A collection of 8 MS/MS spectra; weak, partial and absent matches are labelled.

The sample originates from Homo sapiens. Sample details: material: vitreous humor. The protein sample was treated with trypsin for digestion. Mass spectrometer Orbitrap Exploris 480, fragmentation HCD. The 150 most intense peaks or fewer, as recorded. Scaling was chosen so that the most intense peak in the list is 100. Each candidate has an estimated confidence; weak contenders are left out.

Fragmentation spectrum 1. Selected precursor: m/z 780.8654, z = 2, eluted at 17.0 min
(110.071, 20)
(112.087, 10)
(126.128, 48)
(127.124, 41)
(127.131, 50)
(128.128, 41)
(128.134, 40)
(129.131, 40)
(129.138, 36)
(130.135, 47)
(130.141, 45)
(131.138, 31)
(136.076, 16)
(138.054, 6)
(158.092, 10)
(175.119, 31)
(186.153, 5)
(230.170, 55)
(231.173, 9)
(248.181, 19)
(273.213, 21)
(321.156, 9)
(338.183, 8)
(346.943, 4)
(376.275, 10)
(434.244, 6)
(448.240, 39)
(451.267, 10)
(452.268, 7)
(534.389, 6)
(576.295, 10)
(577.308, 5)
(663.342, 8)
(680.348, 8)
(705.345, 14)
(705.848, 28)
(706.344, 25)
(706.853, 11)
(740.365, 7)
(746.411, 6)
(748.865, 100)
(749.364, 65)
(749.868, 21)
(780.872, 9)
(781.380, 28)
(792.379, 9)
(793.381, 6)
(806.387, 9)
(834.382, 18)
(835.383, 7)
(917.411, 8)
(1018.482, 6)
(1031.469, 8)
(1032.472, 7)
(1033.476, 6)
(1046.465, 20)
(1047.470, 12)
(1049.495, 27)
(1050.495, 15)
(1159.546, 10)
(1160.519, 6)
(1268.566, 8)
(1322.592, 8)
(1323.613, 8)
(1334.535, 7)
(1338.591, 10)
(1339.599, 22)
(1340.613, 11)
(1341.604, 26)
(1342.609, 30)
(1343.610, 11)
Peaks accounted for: 175.119 (y1+) | 338.183 (y2+) | 451.267 (y3+) | 448.240 (b1+) | 576.295 (b2+) | 705.345 (b3+) | 834.382 (b4+) | 158.092 (y1-NH3+) | 321.156 (y2-NH3+) | 434.244 (y3-NH3+) | 663.342 (y5-CH4SO+) | 1049.495 (y8-CH4SO+) | 1046.465 (b6-CH4SO+) | 1159.546 (b7-CH4SO+) | 806.387 (a4+) | 748.865 (parent-CH4SO++) | 112.087 (immonium R-NH3) | 136.076 (immonium Y) | 230.170 (tag ion) | 126.128 (tag reporter) | 127.124 (tag reporter) | 127.131 (tag reporter) | 128.128 (tag reporter) | 128.134 (tag reporter) | 129.131 (tag reporter) | 129.138 (tag reporter) | 130.135 (tag reporter) | 130.141 (tag reporter) | 131.138 (tag reporter) | 231.173 (tag ion isotope) | 749.364 (parent-CH4SO++ isotope) | 749.868 (parent-CH4SO++ 2nd isotope) | 835.383 (b4+ isotope) | 1047.470 (b6-CH4SO+ isotope) | 1050.495 (y8-CH4SO+ isotope)
Call: [+229.1629]-W[+31.9898]QEEM[+15.9949]ELYR - probable, 90%

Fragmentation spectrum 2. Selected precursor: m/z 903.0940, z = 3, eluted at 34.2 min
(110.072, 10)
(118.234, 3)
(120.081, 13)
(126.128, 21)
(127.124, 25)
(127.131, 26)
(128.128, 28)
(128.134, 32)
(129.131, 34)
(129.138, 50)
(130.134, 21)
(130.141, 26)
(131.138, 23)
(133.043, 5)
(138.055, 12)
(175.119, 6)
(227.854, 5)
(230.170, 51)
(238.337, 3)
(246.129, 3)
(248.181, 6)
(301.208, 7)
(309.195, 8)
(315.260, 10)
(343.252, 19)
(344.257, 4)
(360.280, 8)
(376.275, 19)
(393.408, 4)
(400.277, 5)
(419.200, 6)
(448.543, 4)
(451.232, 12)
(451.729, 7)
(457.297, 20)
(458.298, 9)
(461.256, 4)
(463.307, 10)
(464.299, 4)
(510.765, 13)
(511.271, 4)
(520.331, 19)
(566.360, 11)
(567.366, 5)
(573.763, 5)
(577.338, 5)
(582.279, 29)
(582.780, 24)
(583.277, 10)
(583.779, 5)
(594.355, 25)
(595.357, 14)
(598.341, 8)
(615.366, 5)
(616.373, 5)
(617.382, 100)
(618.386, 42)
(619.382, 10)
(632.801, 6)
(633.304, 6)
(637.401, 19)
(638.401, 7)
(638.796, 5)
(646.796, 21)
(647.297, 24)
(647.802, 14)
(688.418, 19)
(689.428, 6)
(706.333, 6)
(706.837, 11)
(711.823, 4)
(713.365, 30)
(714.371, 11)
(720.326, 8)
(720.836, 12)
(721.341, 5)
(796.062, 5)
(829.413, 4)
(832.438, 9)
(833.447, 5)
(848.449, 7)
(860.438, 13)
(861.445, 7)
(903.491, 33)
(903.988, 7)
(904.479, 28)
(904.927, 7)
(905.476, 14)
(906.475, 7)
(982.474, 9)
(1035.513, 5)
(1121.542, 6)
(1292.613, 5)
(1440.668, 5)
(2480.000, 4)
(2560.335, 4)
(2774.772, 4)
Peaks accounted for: 376.275 (y1+) | 463.307 (y2+) | 520.331 (y3+) | 617.382 (y4+) | 309.195 (y4++) | 688.418 (y5+) | 848.449 (y6+) | 1121.542 (y9+) | 343.252 (b1+) | 457.297 (b2+) | 594.355 (b3+) | 451.232 (b5++) | 582.279 (b7++) | 646.796 (b8++) | 720.326 (b9++) | 573.763 (b7-NH3++) | 711.823 (b9-NH3++) | 315.260 (a1+) | 566.360 (a3+) | 419.200 (int(RFD)) | 110.072 (immonium H) | 120.081 (immonium F) | 133.043 (immonium C(cam)) | 230.170 (tag ion) | 126.128 (tag reporter) | 127.124 (tag reporter) | 127.131 (tag reporter) | 128.128 (tag reporter) | 128.134 (tag reporter) | 129.131 (tag reporter) | 129.138 (tag reporter) | 130.134 (tag reporter) | 130.141 (tag reporter) | 131.138 (tag reporter) | 344.257 (b1+ isotope) | 458.298 (b2+ isotope) | 567.366 (a3+ isotope) | 582.780 (b7++ isotope) | 583.277 (b7++ 2nd isotope) | 583.779 (b7++ 3rd isotope) | 595.357 (b3+ isotope) | 618.386 (y4+ isotope) | 647.297 (b8++ isotope) | 647.802 (b8++ 2nd isotope)
Call: [+229.1629]-INHC[+47.9847]RFDEFFSEGC[+57.0215]APGSK[+229.1629] - probable, 85%; something unlisted - unlikely, 15%

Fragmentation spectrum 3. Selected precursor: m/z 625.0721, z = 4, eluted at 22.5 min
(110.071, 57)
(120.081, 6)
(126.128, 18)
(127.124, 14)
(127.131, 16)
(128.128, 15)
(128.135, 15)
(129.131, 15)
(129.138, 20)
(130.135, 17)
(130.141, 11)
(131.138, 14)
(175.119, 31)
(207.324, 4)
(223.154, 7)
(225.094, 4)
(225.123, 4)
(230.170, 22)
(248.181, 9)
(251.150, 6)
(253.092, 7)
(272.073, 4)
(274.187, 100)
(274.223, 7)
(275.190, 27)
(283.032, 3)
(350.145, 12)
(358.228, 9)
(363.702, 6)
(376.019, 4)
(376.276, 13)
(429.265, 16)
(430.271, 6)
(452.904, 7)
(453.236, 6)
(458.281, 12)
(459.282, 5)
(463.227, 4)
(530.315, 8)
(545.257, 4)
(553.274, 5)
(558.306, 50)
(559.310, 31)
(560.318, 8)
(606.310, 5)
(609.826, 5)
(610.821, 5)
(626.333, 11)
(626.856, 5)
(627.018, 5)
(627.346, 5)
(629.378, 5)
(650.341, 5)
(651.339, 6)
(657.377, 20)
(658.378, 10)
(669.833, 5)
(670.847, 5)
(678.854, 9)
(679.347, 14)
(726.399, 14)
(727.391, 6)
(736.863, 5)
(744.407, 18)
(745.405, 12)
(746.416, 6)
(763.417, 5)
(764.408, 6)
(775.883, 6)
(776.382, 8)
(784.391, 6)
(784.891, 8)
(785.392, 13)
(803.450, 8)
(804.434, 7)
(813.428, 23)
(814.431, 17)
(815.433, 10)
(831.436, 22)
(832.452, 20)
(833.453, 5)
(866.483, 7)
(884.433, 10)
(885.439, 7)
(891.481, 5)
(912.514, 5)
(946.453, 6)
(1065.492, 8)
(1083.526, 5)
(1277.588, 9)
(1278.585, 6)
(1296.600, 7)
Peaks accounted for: 175.119 (y1+) | 274.187 (y2+) | 553.274 (y9++) | 784.391 (y13++) | 358.228 (b1+) | 429.265 (b2+) | 558.306 (b3+) | 657.377 (b4+) | 744.407 (b5+) | 831.436 (b6+) | 669.833 (y11-NH3++) | 726.399 (b5-H2O+) | 813.428 (b6-H2O+) | 530.315 (a3+) | 629.378 (a4+) | 803.450 (a6+) | 223.154 (int(HL-CO)) | 251.150 (int(HL)) | 253.092 (int(DH)) | 350.145 (int(PDH)) | 463.227 (int(PDHL)) | 110.071 (immonium H) | 230.170 (tag ion) | 126.128 (tag reporter) | 127.124 (tag reporter) | 127.131 (tag reporter) | 128.128 (tag reporter) | 128.135 (tag reporter) | 129.131 (tag reporter) | 129.138 (tag reporter) | 130.135 (tag reporter) | 130.141 (tag reporter) | 131.138 (tag reporter) | 275.190 (y2+ isotope) | 430.271 (b2+ isotope) | 559.310 (b3+ isotope) | 560.318 (b3+ 2nd isotope) | 658.378 (b4+ isotope) | 745.405 (b5+ isotope) | 784.891 (y13++ isotope) | 785.392 (y13++ 2nd isotope) | 814.431 (b6-H2O+ isotope) | 815.433 (b6-H2O+ 2nd isotope)
Call: [+229.1629]-QAEVSSVPDHLTSC[+57.0215]VRP[+15.9949]DVR - possible, 55%; [+229.1629]-QAEVSSVP[+15.9949]DHLTSC[+57.0215]VRPDVR - unlikely, 5%; something unlisted - possible, 40%
These differ only in where the modification sits.

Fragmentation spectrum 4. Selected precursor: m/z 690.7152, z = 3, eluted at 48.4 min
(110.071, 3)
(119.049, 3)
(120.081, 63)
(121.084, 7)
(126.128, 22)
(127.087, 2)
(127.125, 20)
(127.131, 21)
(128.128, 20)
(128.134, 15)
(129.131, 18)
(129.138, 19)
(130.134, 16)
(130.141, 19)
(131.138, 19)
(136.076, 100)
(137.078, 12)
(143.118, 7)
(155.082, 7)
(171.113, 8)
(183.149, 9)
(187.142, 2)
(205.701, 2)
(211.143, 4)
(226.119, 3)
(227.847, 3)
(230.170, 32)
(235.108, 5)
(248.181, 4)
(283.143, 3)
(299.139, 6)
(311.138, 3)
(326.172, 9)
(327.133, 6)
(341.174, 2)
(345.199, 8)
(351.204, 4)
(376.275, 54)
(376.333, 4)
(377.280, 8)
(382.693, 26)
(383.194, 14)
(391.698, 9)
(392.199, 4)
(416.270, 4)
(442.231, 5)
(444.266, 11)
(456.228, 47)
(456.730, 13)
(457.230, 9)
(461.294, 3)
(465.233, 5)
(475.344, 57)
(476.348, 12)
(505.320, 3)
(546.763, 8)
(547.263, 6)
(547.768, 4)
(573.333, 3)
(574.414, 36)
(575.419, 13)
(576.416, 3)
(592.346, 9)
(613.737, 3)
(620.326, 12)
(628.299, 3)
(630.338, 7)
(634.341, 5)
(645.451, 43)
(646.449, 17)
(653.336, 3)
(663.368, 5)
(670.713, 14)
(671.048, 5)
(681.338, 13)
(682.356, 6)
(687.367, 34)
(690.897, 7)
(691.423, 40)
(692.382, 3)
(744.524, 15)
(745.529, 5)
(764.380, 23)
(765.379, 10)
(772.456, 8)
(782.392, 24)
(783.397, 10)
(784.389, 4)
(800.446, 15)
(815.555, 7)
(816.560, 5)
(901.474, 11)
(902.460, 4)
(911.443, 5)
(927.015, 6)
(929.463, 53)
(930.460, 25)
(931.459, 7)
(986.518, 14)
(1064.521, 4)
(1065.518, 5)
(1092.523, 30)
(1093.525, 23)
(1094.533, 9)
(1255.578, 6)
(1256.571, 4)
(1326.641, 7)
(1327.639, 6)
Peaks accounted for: 376.275 (y1+) | 475.344 (y2+) | 574.414 (y3+) | 645.451 (y4+) | 744.524 (y5+) | 815.555 (y6+) | 456.228 (b2+) | 681.338 (b4+) | 782.392 (b5+) | 929.463 (b6+) | 1092.523 (b7+) | 1255.578 (b8+) | 1326.641 (b9+) | 764.380 (b5-H2O+) | 911.443 (b6-H2O+) | 1064.521 (a7+) | 143.118 (int(AV-CO)) | 171.113 (int(AV)) | 226.119 (int(PQ)) | 235.108 (int(YA)) | 283.143 (int(FY-CO)) | 299.139 (int(YY-CO)) | 311.138 (int(FY)) | 327.133 (int(YY)) | 120.081 (immonium F) | 136.076 (immonium Y) | 230.170 (tag ion) | 126.128 (tag reporter) | 127.125 (tag reporter) | 127.131 (tag reporter) | 128.128 (tag reporter) | 128.134 (tag reporter) | 129.131 (tag reporter) | 129.138 (tag reporter) | 130.134 (tag reporter) | 130.141 (tag reporter) | 131.138 (tag reporter) | 121.084 (immonium F isotope) | 137.078 (immonium Y isotope) | 377.280 (y1+ isotope) | 457.230 (b2+ isotope) | 476.348 (y2+ isotope) | 575.419 (y3+ isotope) | 646.449 (y4+ isotope) | 745.529 (y5+ isotope) | 765.379 (b5-H2O+ isotope) | 783.397 (b5+ isotope) | 816.560 (y6+ isotope) | 930.460 (b6+ isotope) | 931.459 (b6+ 2nd isotope) | 1065.518 (a7+ isotope) | 1093.525 (b7+ isotope) | 1094.533 (b7+ 2nd isotope) | 1256.571 (b8+ isotope) | 1327.639 (b9+ isotope)
Call: [+229.1629]-E[-18.0106]DPQTFYYAVAVVK[+229.1629] - possible, 45%; [+229.1629]-ED[-18.0106]PQTFYYAVAVVK[+229.1629] - possible, 45%
These differ only in where the modification sits.

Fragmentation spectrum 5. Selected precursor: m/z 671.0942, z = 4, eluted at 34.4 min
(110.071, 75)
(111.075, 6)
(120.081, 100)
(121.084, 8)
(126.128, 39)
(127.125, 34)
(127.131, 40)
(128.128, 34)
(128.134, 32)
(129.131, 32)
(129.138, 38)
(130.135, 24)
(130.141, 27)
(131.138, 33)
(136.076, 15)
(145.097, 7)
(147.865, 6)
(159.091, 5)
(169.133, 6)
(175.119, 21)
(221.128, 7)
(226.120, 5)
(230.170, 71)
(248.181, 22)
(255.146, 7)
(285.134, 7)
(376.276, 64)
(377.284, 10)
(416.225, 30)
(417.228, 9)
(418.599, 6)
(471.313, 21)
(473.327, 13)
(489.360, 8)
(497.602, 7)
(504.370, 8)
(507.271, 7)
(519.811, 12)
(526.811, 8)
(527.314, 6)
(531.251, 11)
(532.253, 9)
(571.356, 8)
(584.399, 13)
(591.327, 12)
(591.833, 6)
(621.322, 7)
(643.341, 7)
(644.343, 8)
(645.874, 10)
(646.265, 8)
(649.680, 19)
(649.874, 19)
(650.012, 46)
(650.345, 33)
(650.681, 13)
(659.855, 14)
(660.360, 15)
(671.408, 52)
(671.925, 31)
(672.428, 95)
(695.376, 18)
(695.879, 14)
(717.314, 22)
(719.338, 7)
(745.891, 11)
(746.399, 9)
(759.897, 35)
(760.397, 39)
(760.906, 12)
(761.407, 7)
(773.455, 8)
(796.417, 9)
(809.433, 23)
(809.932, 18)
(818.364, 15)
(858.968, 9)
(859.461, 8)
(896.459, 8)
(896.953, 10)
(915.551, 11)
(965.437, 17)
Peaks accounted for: 175.119 (y1+) | 416.225 (y4+) | 531.251 (y5+) | 717.314 (y7+) | 818.364 (y8+) | 965.437 (y9+) | 471.313 (b3+) | 584.399 (b4+) | 915.551 (b7+) | 526.811 (b8++) | 591.327 (b9++) | 659.855 (b10++) | 695.376 (b11++) | 759.897 (b12++) | 809.433 (b13++) | 858.968 (b14++) | 255.146 (y2-NH3+) | 285.134 (int(FH)) | 110.071 (immonium H) | 120.081 (immonium F) | 230.170 (tag ion) | 126.128 (tag reporter) | 127.125 (tag reporter) | 127.131 (tag reporter) | 128.128 (tag reporter) | 128.134 (tag reporter) | 129.131 (tag reporter) | 129.138 (tag reporter) | 130.135 (tag reporter) | 130.141 (tag reporter) | 131.138 (tag reporter) | 111.075 (immonium H isotope) | 121.084 (immonium F isotope) | 417.228 (y4+ isotope) | 527.314 (b8++ isotope) | 591.833 (b9++ isotope) | 660.360 (b10++ isotope) | 695.879 (b11++ isotope) | 760.397 (b12++ isotope) | 809.932 (b13++ isotope)
Call: [+229.1629]-ALGISPFHEHAEVVFTAN[+0.9840]DSGPR - probable, 95%

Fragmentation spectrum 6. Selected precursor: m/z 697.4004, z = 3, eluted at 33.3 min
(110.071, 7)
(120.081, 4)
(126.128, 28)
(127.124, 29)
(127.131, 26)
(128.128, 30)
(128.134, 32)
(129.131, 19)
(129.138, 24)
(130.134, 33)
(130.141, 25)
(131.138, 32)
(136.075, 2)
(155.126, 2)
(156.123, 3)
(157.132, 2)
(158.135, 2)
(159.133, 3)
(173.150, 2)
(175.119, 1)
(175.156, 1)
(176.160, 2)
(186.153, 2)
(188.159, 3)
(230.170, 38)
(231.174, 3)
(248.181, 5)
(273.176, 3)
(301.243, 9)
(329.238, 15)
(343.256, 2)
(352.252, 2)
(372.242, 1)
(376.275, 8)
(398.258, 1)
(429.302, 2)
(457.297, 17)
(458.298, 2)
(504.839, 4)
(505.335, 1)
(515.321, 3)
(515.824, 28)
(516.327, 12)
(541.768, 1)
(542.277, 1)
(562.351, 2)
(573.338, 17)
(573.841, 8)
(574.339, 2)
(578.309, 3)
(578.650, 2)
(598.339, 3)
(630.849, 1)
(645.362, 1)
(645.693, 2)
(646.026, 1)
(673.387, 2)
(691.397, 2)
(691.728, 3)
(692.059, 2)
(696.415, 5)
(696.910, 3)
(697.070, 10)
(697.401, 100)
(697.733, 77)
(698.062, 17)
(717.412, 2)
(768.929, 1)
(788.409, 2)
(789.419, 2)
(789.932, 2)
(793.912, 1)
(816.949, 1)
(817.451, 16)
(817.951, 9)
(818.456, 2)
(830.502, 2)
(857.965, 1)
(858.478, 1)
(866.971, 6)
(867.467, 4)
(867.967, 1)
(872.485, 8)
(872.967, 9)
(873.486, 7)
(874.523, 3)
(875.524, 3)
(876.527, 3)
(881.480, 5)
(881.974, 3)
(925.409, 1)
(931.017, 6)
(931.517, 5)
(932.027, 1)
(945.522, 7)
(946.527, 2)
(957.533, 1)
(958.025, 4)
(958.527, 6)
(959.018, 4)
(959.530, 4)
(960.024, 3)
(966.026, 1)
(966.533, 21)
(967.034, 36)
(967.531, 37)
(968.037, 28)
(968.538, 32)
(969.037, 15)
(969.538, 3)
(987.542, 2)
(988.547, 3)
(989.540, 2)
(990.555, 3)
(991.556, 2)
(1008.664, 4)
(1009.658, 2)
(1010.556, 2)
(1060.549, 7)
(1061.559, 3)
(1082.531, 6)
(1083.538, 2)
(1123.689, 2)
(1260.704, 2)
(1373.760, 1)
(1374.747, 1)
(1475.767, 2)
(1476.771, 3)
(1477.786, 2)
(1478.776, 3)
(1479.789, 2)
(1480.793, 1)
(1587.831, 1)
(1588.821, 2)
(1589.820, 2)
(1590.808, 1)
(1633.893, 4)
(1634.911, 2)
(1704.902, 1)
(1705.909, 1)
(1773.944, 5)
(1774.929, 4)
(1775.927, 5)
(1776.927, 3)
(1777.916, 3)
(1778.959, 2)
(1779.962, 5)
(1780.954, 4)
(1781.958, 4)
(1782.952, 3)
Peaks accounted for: 376.275 (y1+) | 1008.664 (y4+) | 504.839 (y4++) | 1123.689 (y5+) | 562.351 (y5++) | 1260.704 (y6+) | 630.849 (y6++) | 1373.760 (y7+) | 768.929 (y8++) | 1633.893 (y9+) | 817.451 (y9++) | 881.480 (y10++) | 329.238 (b1+) | 457.297 (b2+) | 717.412 (b4+) | 830.502 (b5+) | 1082.531 (b7+) | 857.965 (b10++) | 872.485 (y10-H2O++) | 872.967 (y10-NH3++) | 301.243 (a1+) | 429.302 (a2+) | 691.397 (parent-H2O+++) | 697.401 (parent+++) | 120.081 (immonium F) | 136.075 (immonium Y) | 230.170 (tag ion) | 126.128 (tag reporter) | 127.124 (tag reporter) | 127.131 (tag reporter) | 128.128 (tag reporter) | 128.134 (tag reporter) | 129.131 (tag reporter) | 129.138 (tag reporter) | 130.134 (tag reporter) | 130.141 (tag reporter) | 131.138 (tag reporter) | 231.174 (tag ion isotope) | 458.298 (b2+ isotope) | 691.728 (parent-H2O+++ isotope) | 692.059 (parent-H2O+++ 2nd isotope) | 697.733 (parent+++ isotope) | 698.062 (parent+++ 2nd isotope) | 817.951 (y9++ isotope) | 818.456 (y9++ 2nd isotope) | 1009.658 (y4+ isotope) | 1083.538 (b7+ isotope)
Call: [+229.1629]-VQPYLDDFQK[+229.1629]K[+229.1629] + a sodium ion in place of a proton (+21.982 Da) (site open) - probable, 90%

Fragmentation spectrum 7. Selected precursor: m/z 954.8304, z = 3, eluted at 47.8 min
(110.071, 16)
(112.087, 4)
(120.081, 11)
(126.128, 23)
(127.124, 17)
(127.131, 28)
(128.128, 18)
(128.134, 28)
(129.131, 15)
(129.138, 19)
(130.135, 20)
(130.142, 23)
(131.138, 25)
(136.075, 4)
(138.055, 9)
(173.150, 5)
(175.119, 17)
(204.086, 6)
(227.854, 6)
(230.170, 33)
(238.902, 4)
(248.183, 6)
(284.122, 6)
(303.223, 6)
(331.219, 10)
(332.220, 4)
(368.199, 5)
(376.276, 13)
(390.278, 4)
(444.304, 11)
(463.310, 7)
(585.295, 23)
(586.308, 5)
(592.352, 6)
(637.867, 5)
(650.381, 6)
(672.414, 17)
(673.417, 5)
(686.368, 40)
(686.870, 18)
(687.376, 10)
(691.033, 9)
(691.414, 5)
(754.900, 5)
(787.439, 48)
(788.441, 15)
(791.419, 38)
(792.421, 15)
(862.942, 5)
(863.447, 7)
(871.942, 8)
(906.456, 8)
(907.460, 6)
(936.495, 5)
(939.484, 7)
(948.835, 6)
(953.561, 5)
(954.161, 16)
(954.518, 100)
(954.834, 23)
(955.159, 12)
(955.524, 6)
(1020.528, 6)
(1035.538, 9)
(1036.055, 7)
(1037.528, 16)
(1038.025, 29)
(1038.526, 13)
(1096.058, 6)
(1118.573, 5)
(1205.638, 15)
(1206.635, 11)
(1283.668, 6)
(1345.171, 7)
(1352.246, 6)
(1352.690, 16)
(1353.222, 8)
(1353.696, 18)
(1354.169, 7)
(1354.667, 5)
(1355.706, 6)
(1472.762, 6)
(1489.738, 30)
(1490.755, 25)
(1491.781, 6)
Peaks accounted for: 175.119 (y1+) | 791.419 (y6+) | 906.456 (y7+) | 1205.638 (y10+) | 1352.690 (y11+) | 1489.738 (y12+) | 1037.528 (y17++) | 331.219 (b1+) | 444.304 (b2+) | 672.414 (b4+) | 787.439 (b5+) | 686.368 (b10++) | 754.900 (b11++) | 871.942 (b13++) | 1035.538 (b16++) | 1491.781 (b11-NH3+) | 862.942 (b13-H2O++) | 863.447 (b13-NH3++) | 303.223 (a1+) | 954.161 (parent+++) | 110.071 (immonium H) | 112.087 (immonium R-NH3) | 120.081 (immonium F) | 230.170 (tag ion) | 126.128 (tag reporter) | 127.124 (tag reporter) | 127.131 (tag reporter) | 128.128 (tag reporter) | 128.134 (tag reporter) | 129.131 (tag reporter) | 129.138 (tag reporter) | 130.135 (tag reporter) | 130.142 (tag reporter) | 131.138 (tag reporter) | 332.220 (b1+ isotope) | 673.417 (b4+ isotope) | 686.870 (b10++ isotope) | 687.376 (b10++ 2nd isotope) | 788.441 (b5+ isotope) | 792.421 (y6+ isotope) | 907.460 (y7+ isotope) | 1038.025 (y17++ isotope) | 1038.526 (y17++ 2nd isotope) | 1206.635 (y10+ isotope) | 1353.696 (y11+ isotope)
Call: [+229.1629]-TILDDLRAEDHFSVIDFNQNIR picked at isotope +2 - confident, 99%

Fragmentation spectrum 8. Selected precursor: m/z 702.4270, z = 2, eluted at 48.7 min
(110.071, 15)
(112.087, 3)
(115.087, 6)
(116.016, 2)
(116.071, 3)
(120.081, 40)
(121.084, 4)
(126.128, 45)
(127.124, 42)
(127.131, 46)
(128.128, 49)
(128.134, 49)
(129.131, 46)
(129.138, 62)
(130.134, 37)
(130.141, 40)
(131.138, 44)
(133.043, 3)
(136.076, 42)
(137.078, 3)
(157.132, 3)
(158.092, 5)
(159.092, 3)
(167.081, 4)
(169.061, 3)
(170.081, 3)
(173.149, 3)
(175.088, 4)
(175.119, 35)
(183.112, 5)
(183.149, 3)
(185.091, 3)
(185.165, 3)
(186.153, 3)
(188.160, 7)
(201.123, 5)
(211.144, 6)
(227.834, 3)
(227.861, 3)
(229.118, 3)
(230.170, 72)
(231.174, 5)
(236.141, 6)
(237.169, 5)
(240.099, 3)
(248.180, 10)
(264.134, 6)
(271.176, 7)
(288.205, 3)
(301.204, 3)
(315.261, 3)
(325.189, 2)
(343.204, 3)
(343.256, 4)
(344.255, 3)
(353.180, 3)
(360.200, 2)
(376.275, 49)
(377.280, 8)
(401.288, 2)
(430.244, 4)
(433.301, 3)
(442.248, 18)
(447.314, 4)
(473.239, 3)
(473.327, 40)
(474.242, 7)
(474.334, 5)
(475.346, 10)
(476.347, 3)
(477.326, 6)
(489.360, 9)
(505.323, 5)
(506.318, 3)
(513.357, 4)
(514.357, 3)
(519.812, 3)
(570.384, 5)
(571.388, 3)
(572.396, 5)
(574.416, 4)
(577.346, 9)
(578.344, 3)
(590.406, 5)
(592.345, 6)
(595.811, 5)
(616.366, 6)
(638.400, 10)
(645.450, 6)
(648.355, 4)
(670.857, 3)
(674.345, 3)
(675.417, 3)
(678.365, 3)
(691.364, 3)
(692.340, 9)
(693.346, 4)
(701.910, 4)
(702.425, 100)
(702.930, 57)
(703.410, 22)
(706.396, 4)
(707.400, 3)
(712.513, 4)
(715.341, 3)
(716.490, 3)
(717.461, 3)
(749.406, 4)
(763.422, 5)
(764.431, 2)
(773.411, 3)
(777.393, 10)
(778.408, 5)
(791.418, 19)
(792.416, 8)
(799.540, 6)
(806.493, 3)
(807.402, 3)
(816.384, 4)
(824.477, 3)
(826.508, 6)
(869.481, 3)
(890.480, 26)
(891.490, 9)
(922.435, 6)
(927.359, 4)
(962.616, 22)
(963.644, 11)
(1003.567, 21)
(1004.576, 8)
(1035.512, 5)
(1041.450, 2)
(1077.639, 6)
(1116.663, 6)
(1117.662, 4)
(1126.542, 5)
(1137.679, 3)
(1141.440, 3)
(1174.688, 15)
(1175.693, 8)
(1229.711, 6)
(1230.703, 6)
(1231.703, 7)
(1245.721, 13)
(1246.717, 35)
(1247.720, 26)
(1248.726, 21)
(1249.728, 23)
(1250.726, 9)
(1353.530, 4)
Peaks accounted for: 175.119 (y1+) | 288.205 (y2+) | 401.288 (y3+) | 712.513 (y6+) | 799.540 (y7+) | 962.616 (y8+) | 1077.639 (y9+) | 442.248 (b2+) | 692.340 (b4+) | 791.418 (b5+) | 890.480 (b6+) | 1003.567 (b7+) | 1116.663 (b8+) | 1229.711 (b9+) | 158.092 (y1-NH3+) | 271.176 (y2-NH3+) | 674.345 (b4-H2O+) | 773.411 (b5-H2O+) | 763.422 (a5+) | 702.425 (parent++) | 112.087 (immonium R-NH3) | 136.076 (immonium Y) | 230.170 (tag ion) | 126.128 (tag reporter) | 127.124 (tag reporter) | 127.131 (tag reporter) | 128.128 (tag reporter) | 128.134 (tag reporter) | 129.131 (tag reporter) | 129.138 (tag reporter) | 130.134 (tag reporter) | 130.141 (tag reporter) | 131.138 (tag reporter) | 137.078 (immonium Y isotope) | 231.174 (tag ion isotope) | 693.346 (b4+ isotope) | 702.930 (parent++ isotope) | 764.431 (a5+ isotope) | 792.416 (b5+ isotope) | 891.490 (b6+ isotope) | 1004.576 (b7+ isotope) | 1117.662 (b8+ isotope)
Call: [+229.1629]-PDYSVVLLLR - confident, 99%